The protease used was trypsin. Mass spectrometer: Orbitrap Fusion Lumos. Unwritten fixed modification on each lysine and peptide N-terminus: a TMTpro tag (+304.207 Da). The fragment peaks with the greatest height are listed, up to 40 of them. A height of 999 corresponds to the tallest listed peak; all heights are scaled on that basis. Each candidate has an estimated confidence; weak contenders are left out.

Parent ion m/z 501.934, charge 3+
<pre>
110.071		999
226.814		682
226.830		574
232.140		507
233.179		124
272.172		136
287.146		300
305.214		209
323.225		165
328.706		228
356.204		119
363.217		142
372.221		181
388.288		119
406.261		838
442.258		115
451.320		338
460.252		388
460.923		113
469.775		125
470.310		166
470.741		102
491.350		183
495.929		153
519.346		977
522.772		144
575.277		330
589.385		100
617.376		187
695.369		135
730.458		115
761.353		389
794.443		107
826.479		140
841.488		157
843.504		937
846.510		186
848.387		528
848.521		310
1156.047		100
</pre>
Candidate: TIHSWDIDGR - 99%
Chemical formula: C60[13C]7H103N17[15N]2O20
Theoretical neutral mass: 1502.7802 Da
Explained intensity: 52%
Backbone bonds with an ion: 7 of 9
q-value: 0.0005
Observed mass: 1502.780 Da
Order taken from the database: I7-D8, G9-R10
Labelled peaks:
m/z 110.07: imm(H)
m/z 232.14: y2
m/z 305.21: intact tag
m/z 328.71: b3^2+
m/z 363.22: b4-H2O^2+
m/z 372.22: b4^2+
m/z 406.26: b1
m/z 460.25: y4
m/z 491.35: a2
m/z 495.93: parent-H2O^3+
m/z 519.35: b2
m/z 522.77: b6^2+
m/z 575.28: y5
m/z 761.35: y6
m/z 848.39: y7